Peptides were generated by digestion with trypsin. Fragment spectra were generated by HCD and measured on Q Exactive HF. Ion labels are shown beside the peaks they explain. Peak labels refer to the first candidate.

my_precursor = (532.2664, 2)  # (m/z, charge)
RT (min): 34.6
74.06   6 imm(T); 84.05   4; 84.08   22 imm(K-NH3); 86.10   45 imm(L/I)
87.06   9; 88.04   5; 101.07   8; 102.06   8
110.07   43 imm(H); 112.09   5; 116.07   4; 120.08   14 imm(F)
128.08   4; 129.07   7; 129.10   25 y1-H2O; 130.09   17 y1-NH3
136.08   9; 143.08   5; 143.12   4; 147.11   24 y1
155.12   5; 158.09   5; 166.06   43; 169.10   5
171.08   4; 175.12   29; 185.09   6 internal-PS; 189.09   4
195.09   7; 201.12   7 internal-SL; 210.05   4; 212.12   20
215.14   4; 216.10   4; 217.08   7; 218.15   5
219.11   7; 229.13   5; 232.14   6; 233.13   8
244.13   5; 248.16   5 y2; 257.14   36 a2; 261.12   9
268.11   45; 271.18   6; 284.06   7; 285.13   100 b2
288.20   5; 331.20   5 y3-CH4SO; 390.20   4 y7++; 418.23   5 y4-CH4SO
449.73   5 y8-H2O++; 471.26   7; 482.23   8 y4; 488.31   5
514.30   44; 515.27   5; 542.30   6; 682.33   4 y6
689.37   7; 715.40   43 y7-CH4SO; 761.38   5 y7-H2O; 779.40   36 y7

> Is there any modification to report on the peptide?
Yes. Reportable: oxidation on M7.

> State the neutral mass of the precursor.
1062.518 Da, where the mass equals 2 times (m/z − 1.00728).

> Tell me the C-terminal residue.
Residue: lysine (K).

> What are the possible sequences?
FHPSLSM(+15.99)TK [confident, 99%]

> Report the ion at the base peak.
mz=285.13; ion=b2; description=the first 2 residues (FH), charge 1+

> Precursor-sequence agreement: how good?
The error is +1.3 ppm relative to the theoretical m/z of 532.2657.

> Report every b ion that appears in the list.
b2.